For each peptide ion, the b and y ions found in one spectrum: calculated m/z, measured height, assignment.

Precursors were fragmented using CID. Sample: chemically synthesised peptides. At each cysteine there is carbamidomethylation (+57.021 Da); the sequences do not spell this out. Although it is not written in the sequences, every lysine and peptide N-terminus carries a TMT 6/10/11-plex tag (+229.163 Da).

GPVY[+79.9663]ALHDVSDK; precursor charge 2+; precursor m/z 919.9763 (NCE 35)
287.19 30 b1
376.28 679 y1
465.25 20 y6 2+
483.31 60 b3
491.30 100 y2
578.33 150 y3
581.78 10 b8 2+
631.31 30 b9 2+
674.83 20 b10 2+
677.40 440 y4
678.82 90 y9 2+
726.34 110 b4
728.36 20 y10 2+
732.34 100 b11 2+
776.88 100 y11 2+
792.43 270 y5
797.38 160 b5
910.46 999 b6
929.49 130 y6
1042.57 80 y7
1047.52 150 b7
1113.61 80 y8
1162.55 430 b8
1261.62 130 b9
1348.65 20 b10
1356.64 40 y9
1455.71 20 y10
1463.68 460 b11
1552.76 60 y11

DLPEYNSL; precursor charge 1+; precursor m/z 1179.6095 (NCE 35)
345.20 340 b1
458.28 789 b2
496.24 20 y4
555.33 100 b3
684.38 859 b4
722.34 410 y6
835.42 300 y7
847.44 659 b5
961.48 999 b6
1048.51 589 b7

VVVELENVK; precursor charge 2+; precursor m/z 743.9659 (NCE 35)
329.24 749 b1
376.28 949 y1
428.31 859 b2
475.34 290 y2
480.78 10 y6 2+
527.38 579 b3
530.32 10 y7 2+
579.85 10 y8 2+
589.39 669 y3
656.42 999 b4
718.43 649 y4
769.50 410 b5
831.51 769 y5
898.54 599 b6
960.56 779 y6
1012.59 400 b7
1059.62 909 y7
1111.66 450 b8
1158.69 999 y8